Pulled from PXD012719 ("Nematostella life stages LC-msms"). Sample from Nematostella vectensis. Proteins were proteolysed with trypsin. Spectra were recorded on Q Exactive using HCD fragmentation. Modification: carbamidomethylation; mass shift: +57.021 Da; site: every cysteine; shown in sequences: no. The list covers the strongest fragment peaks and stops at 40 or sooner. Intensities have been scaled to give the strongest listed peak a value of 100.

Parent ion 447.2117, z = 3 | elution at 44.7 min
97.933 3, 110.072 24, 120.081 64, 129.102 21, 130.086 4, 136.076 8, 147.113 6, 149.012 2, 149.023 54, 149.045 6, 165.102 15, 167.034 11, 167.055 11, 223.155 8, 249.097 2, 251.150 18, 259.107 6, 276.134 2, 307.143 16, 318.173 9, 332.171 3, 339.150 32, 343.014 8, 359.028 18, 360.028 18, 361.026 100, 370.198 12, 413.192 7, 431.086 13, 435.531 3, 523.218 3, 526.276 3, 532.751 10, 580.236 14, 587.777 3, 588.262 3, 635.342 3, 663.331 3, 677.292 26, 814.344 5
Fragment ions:
- imm(F), 120.08
- y6++, 339.15
- y6, 677.29
- imm(H), 110.07
- y1-H2O, 129.10
- int(HL), 251.15
- y2, 307.14
- y5, 580.24
- y9++, 532.75
- int(HL-CO), 223.16
- b3, 413.19
- b2-NH3, 259.11
- y1, 147.11
- y7, 814.34
- y1-NH3, 130.09
- b5, 663.33
- y10-H2O++, 587.78
- b4, 526.28
- y4, 523.22
- b5++, 332.17
- a5, 635.34
- b2, 276.13
First choice: FQHLHPGSECK
Estimated probability: 99%
Precursor mass error: -0.5 ppm
Share of listed intensity explained: 49%
Bonds covered: 8 of 10
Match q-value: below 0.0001
Measured neutral mass: 1338.613 Da